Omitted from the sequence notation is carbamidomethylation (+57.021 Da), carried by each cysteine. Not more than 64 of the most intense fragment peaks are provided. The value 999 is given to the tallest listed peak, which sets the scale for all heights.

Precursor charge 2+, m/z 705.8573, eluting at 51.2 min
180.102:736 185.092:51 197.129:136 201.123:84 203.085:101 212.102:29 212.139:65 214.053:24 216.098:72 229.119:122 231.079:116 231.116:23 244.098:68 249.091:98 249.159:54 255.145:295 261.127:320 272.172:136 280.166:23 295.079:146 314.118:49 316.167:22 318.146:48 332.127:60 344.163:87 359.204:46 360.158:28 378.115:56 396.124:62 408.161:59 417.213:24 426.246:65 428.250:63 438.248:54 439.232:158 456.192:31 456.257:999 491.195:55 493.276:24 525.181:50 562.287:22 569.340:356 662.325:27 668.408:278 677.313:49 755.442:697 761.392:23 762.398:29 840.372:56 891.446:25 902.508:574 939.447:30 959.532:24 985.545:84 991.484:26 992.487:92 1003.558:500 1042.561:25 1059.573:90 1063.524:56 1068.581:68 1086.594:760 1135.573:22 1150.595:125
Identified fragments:
185.092	internal PS
197.129	b2-CH4SO
231.079	internal M(ox)T-H2O
249.091	internal M(ox)T
255.145	y2-NH3
261.127	b2
272.172	y2
295.079	internal M(ox)M(ox)
344.163	b3-CH4SO
359.204	y3
378.115	internal M(ox)M(ox)T-H2O
396.124	internal M(ox)M(ox)T
408.161	b3
438.248	y4-H2O
439.232	y4-NH3
456.257	y4
491.195	b4-H2O
493.276	y9-H2O²⁺
569.340	y5
668.408	y6
755.442	y7
902.508	y8
985.545	y9-H2O
1003.558	y9
1086.594	y10-CH4SO
1150.595	y10
Candidate: IM(ox)M(ox)TFSVIPSPR [99%]
Mods: oxidation on M2 and oxidation on M3 | Formula: C62H103N15O18S2 | Precursor error: -3.3 ppm

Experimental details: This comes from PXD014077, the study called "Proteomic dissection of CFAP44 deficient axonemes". The sample was taken from Leishmania mexicana MHOM/GT/2001/U1103. Conditions of this sample: strain: MHOM/GT/2001/U1103 Cas9 T7; material: flagellar skeletons (axonemes) of promastigotes; genotype: parental (Cas9 T7); extract: detergent- and salt-insoluble flagellar skeleton fraction. Proteins were proteolysed with trypsin. Mass spectrometer: Q Exactive. Fragmentation method: HCD.